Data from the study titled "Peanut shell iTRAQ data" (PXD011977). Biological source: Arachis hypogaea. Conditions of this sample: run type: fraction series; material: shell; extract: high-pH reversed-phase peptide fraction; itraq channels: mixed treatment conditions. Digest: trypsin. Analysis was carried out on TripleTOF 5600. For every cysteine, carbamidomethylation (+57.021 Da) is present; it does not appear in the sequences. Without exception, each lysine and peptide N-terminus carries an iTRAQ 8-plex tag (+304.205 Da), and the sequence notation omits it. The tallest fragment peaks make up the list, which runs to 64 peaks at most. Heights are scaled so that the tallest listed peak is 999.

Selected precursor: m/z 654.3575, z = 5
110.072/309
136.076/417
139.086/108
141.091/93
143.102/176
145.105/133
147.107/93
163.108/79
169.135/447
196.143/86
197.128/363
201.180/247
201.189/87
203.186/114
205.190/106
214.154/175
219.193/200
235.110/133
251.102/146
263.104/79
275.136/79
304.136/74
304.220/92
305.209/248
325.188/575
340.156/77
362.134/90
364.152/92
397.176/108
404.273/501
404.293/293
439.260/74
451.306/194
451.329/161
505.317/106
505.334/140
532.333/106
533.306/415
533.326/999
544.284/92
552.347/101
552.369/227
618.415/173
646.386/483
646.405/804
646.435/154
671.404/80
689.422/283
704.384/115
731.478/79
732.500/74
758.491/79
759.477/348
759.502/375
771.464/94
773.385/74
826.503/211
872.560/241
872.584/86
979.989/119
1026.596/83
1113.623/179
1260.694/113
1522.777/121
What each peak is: 110.072 = imm(H); 136.076 = imm(Y); 305.209 = cleaved tag; 325.188 = PVQ internal; 364.152 = TDF internal; 505.334 = a2+; 533.326 = b2+; 552.369 = y2+; 618.415 = a3+; 646.405 = b3+; 671.404 = y3-H2O+; 689.422 = y3+; 704.384 = y9++; 759.502 = b4+; 872.584 = b5+; 979.989 = y14++; 1026.596 = y6+; 1113.623 = y7+; 1260.694 = y8+; 1522.777 = y10+
Hits:
- VELLLPVQIGDYTDFFSSLHHTK, confident, 99%
Calculated mass: 3266.7801 Da
Mass error: -8.9 ppm
Cleavages seen: 12 of 22
Measured neutral mass: 3266.751 Da